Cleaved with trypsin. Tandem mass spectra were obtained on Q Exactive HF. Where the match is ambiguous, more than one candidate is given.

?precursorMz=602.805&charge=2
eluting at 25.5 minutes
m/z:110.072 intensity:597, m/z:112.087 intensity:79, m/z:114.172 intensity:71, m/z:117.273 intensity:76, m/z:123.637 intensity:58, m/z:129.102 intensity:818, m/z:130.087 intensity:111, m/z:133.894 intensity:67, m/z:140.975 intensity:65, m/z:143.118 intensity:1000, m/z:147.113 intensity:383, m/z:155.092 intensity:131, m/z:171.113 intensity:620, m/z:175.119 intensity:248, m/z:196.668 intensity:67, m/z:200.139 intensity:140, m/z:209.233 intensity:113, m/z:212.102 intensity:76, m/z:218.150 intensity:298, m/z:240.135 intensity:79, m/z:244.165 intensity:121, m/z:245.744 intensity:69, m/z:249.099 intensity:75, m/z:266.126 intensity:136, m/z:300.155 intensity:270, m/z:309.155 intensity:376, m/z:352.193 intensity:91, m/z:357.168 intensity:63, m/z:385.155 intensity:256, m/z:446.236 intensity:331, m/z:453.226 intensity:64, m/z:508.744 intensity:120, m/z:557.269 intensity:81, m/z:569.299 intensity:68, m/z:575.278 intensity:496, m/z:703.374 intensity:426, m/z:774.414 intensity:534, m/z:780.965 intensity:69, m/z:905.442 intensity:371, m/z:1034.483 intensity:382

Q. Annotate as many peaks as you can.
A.
ion	m/z
y1	175.119
y4	446.236
y5	575.278
y6	703.374
y6++	352.193
y7	774.414
y8	905.442
y8++	453.226
y9	1034.483
b2	171.113
b3	300.155
y5-H2O	557.269
y9-H2O++	508.744
a2	143.118
internal AK	200.139
imm R-NH3	112.087

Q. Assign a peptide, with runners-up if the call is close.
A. GIEMAKESPSR (prob. 99%)

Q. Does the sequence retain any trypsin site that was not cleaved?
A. Total missed: 1 (after K6).